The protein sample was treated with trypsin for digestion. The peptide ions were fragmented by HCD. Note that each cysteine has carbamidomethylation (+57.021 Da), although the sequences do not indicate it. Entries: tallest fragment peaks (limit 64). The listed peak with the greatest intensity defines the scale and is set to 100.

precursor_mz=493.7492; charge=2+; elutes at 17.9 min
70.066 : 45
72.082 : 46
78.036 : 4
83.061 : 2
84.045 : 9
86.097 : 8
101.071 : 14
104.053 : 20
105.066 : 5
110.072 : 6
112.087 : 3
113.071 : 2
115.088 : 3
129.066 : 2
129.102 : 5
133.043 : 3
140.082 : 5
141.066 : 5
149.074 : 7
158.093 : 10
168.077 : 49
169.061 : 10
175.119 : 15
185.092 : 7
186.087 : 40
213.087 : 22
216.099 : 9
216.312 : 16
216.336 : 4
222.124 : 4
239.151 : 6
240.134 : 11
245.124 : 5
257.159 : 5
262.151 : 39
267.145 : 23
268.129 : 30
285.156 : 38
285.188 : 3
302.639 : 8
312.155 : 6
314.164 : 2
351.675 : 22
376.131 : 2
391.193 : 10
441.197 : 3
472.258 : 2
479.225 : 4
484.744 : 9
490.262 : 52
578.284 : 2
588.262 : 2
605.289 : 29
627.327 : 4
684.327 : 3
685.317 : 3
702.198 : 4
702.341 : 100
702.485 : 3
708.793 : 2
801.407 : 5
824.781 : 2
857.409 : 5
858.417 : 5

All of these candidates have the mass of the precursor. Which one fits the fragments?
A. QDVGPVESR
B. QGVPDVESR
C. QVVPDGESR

Answer: B

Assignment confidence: near certain, 99%
Interpreted peaks: imm(P) at 70.066, imm(V) at 72.082, imm(E-H2O) at 84.045, a1 at 101.071, imm(R-NH3) at 112.087, a2 at 158.093, b2-H2O at 168.077, b2-NH3 at 169.061, y1 at 175.119, internal PD-CO at 185.092, b2 at 186.087, internal PD at 213.087, y2-NH3 at 245.124, a3 at 257.159, y2 at 262.151, b3-H2O at 267.145, b3-NH3 at 268.129, b3 at 285.156, internal VPD at 312.155, y6++ at 351.675, y3 at 391.193, internal PDVE at 441.197, b5-H2O at 479.225, precursor-H2O++ at 484.744, y4 at 490.262, y5-NH3 at 588.262, y5 at 605.289, y6-H2O at 684.327, y6-NH3 at 685.317, y6 at 702.341, y7 at 801.407